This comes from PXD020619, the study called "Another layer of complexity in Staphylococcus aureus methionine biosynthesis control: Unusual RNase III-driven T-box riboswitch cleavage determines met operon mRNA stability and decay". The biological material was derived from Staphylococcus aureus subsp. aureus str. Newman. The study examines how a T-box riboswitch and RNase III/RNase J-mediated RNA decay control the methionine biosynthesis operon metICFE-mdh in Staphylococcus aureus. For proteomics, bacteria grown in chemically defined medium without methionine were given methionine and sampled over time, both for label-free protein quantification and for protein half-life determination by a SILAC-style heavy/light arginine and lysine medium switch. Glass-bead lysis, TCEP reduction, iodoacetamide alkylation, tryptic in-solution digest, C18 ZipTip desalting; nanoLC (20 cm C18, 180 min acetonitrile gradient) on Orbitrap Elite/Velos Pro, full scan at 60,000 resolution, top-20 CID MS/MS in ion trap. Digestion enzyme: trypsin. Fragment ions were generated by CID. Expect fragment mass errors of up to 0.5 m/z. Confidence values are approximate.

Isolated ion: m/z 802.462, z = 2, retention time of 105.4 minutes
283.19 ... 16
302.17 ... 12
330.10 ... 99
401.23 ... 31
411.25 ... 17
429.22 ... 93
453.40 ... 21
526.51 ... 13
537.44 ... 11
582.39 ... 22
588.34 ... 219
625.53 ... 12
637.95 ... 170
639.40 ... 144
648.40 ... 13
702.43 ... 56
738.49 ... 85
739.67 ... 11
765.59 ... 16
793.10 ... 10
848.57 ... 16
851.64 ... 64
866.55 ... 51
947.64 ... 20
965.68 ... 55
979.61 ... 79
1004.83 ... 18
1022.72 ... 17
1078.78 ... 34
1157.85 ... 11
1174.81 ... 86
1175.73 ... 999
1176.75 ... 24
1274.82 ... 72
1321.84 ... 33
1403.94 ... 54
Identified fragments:
ion	m/z
y3	283.19
y5	453.40
y6	582.39
y7	639.40
y8	738.49
y9	851.64
y10	979.61
y11	1078.78
y12	1175.73
y12^2+	588.34
y13	1274.82
y13^2+	637.95
y14	1403.94
y14^2+	702.43
b3	330.10
b4	429.22
b8	866.55
b9	965.68
b10	1022.72
b13	1321.84
b4-18	411.25
b8-18	848.57
b9-18	947.64
a4	401.23
y8 isotope	739.67
y12 isotope	1176.75
Sequences that fit:
1) TVEVPVQLVGEAVGAK(+8) 0.99
Mods: a heavy SILAC label on K16
Monoisotopic mass: 1602.9072 Da
Share of listed intensity explained: 93%
Bond coverage: 11 of 15
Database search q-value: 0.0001
Source protein: Large ribosomal subunit protein bL25 (rplY, Q99WA2)
Position in protein: 101-116
Organism: Staphylococcus aureus
Neutral mass: 1602.909 Da